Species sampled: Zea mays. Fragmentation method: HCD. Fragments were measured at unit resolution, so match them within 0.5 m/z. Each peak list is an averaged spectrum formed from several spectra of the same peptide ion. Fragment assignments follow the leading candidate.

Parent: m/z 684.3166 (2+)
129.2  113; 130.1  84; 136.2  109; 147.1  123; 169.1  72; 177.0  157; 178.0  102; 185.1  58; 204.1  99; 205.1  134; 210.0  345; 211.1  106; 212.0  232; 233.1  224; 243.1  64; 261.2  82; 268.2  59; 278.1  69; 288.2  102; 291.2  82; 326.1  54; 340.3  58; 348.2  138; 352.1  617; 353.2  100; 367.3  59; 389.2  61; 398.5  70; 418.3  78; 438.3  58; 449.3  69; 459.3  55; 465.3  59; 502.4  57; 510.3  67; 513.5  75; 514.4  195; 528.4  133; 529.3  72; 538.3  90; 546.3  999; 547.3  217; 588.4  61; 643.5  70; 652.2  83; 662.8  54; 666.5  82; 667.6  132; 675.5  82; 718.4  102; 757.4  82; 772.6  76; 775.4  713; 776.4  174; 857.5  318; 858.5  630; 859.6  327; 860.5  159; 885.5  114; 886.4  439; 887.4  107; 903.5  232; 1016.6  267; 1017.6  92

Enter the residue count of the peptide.
It contains 14 residues.

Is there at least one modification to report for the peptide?
Yes, record oxidation on M3.

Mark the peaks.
{"y1": 147.1, "y2": 204.1, "y3": 291.2, "y4": 348.2, "y5": 449.3, "y6": 546.3, "y8": 718.4, "y9": 775.4, "y10": 903.5, "y11": 1016.6, "b2": 205.1, "b3": 352.1, "b4": 465.3, "y1-H2O": 129.2, "y6-H2O": 528.4, "y10-H2O": 885.5, "y10-NH3": 886.4, "a2": 177.0, "prec-H2O^2": 675.5, "b3 13C": 353.2, "y6 13C": 547.3, "y9 13C": 776.4, "y10-NH3 13C": 887.4, "y11 13C": 1017.6}

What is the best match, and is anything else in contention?
GFM(+15.99)IQGGDPTGSGK [99%]

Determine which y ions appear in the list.
y1, y2, y3, y4, y5, y6, y8, y9, y10 and y11.